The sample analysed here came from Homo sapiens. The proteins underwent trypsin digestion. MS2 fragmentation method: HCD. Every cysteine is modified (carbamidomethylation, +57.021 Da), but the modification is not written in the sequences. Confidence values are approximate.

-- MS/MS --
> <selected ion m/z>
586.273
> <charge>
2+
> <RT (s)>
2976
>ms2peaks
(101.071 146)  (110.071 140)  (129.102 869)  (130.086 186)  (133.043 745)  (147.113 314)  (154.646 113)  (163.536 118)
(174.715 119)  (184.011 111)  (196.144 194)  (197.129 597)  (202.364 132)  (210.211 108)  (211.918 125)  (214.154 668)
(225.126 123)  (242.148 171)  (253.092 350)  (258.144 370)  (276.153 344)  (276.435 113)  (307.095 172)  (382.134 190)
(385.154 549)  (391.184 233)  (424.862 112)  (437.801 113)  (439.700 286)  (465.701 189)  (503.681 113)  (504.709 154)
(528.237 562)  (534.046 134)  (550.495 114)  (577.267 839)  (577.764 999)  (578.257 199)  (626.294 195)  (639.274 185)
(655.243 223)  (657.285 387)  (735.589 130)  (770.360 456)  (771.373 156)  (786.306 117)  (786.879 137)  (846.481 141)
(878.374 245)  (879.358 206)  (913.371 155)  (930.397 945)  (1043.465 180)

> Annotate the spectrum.
y1 +K at 147.11 | y2 +E at 276.15 | y3 +D at 391.18 | y4 +H at 528.24 | y5 +E at 657.29 | y6 +L at 770.36 | y7 +C at 930.40 | y7^2 at 465.70 | y8 +L at 1043.47 | b2 +QL at 242.15 | y1-H2O at 129.10 | y1-NH3 at 130.09 | y2-H2O at 258.14 | y5-H2O at 639.27 | y7-NH3 at 913.37 | b2-NH3 at 225.13 | b3-NH3 at 385.15 | b5-H2O at 626.29 | b7-H2O at 878.37 | b7-NH3 at 879.36 | b7-H2O^2 at 439.70 | b8-NH3^2 at 504.71 | a1 at 101.07 | a2 at 214.15 | precursor-H2O^2 at 577.27 | precursor-NH3^2 at 577.76 | internal HD at 253.09 | internal EHD at 382.13 | immonium H at 110.07 | immonium C(cam) at 133.04

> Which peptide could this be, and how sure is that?
QLCLEHDEK
Chance of being right: 0.99
Close rivals: none in contention

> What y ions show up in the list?
y1, y2, y3, y4, y5, y6, y7 and y8.